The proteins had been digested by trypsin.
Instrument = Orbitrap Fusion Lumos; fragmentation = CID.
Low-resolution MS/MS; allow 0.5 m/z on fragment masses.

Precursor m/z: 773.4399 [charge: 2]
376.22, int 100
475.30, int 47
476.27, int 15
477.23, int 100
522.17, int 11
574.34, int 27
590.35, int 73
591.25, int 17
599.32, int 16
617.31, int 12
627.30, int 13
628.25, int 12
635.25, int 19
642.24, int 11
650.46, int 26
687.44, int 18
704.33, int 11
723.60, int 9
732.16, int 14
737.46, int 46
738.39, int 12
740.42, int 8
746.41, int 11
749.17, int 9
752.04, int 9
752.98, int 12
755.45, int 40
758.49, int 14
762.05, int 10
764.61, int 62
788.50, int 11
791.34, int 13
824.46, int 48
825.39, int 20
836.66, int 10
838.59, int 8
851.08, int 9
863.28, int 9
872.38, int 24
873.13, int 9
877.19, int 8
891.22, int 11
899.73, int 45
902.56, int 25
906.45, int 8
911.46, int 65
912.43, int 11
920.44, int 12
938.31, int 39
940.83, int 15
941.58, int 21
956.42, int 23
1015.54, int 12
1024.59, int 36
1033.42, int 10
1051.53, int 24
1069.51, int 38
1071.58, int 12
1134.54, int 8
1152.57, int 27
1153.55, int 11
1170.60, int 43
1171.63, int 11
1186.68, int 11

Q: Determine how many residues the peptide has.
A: Peptide length = 12 residues.

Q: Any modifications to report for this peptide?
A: Yep: a TMT 6/10/11-plex tag on K12.

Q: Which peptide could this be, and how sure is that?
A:
- VYSTALSSFLTK[TMT6plex] - 99%

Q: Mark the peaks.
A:
376.22	y1
477.23	y2
590.35	y3
737.46	y4
824.46	y5
911.46	y6
1024.59	y7
522.17	b5
635.25	b6
956.42	b9
1069.51	b10
1170.60	b11
617.31	b6-H2O
704.33	b7-H2O
791.34	b8-H2O
1051.53	b10-H2O
1152.57	b11-H2O
764.61	parent-H2O++
591.25	y3 isotope
738.39	y4 isotope
825.39	y5 isotope
912.43	y6 isotope
1153.55	b11-H2O isotope
1171.63	b11 isotope

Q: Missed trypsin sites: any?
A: Zero.

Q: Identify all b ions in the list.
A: b5, b6, b9, b10 and b11.